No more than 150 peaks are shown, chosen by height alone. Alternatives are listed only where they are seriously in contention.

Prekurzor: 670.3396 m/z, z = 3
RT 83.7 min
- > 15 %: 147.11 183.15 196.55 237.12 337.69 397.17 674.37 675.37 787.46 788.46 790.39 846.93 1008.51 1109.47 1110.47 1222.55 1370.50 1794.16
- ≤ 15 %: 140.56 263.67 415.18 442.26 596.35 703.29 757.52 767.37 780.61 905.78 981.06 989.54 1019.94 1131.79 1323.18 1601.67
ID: KDYLTGDNSDIIPTDTIK
Estimated confidence: strong, 90%
Modifications: none
Formula: C87H141N21O33
Calculated mass: 2008.0001 Da
Mass error: -1.5 ppm
Backbone bonds with an ion: 5 of 17
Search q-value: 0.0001
Protein: Uricase (uox, A0A671YRD6)
Position in protein: 50-67
Precursor neutral mass: 2007.997 Da
Labelled peaks:
- y1, 147.11
- y6, 674.37
- y6^2, 337.69
- y7, 787.46
- b10, 1109.47
- b11, 1222.55
- b14^2, 767.37
- y8-NH3^2, 442.26
- int. PTDT, 415.18
- y6 isotope, 675.37
- y7 isotope, 788.46
- b10 isotope, 1110.47

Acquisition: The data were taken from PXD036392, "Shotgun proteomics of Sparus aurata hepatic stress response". Sample species: Sparus aurata. Experimental condition: material: liver; trial: overcrowding; time: 54 days. Digestion: trypsin. What were the spectra measured on? Q Exactive.